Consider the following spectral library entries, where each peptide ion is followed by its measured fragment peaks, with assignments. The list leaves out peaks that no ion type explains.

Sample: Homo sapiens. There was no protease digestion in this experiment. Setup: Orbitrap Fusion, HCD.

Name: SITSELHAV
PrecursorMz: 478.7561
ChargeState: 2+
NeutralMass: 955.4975
mass_to_charge: [86.0963,102.0548,110.0712,118.0861,161.0920,171.0764,173.1284,181.1084,189.0871,189.1235,197.1285,201.1235,209.1034,215.1391,217.0820,223.1555,251.1504,300.1192,302.1712,318.1297,322.1874,326.1824,371.1927,375.6930,378.6981,380.1930,431.2132,439.2664,467.2250,469.7509,500.2351,568.3116,655.3408,738.3782,756.3879]
I: [257,25,272,12,18,34,1000,25,26,15,12,326,82,10,12,18,47,38,54,31,19,119,11,13,73,18,11,49,25,180,11,25,131,28,750]
annotation: ["imm L/I","imm E","imm H","y1","internal TS-CO","internal TS-H2O","a2","internal HA-CO","internal TS","y2","internal IT-H2O","b2","internal HA","internal IT","internal SE","internal LH-CO","internal LH","internal TSE-H2O","b3","internal TSE","internal LHA","y3","b4-H2O","b7-H2O^2+","y7^2+","internal ELH","internal ITSE","y4","internal SELH","precursor-H2O^2+","b5-H2O","y5","y6","y7-H2O","y7"]
Probability: 0.98

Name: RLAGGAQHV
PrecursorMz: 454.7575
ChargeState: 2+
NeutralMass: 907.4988
mass_to_charge: [84.0442,86.0962,101.0708,110.0711,112.0867,129.0657,186.0874,237.1348,253.1661,255.1453,263.6587,366.1770,381.2252,387.7055,396.2177,398.2519,438.2466,445.7519,446.2460,498.3150,509.2832,526.3104,626.3739,637.3422,654.3685,791.4272]
I: [90,13,62,1000,31,17,13,36,40,171,12,13,15,17,139,10,31,56,60,178,23,205,357,45,593,19]
annotation: ["imm Q-NH3","imm L/I","imm Q","imm H","imm R-NH3","internal AG","internal AGG","y2-H2O","b2-NH3","y2","b6^2+","y3-NH3","b4-NH3","b8-NH3^2+","b8^2+","b4","b5-NH3","precursor-H2O^2+","precursor-NH3^2+","a6","b6-NH3","b6","a7","b7-NH3","b7","b8"]
Probability: 0.99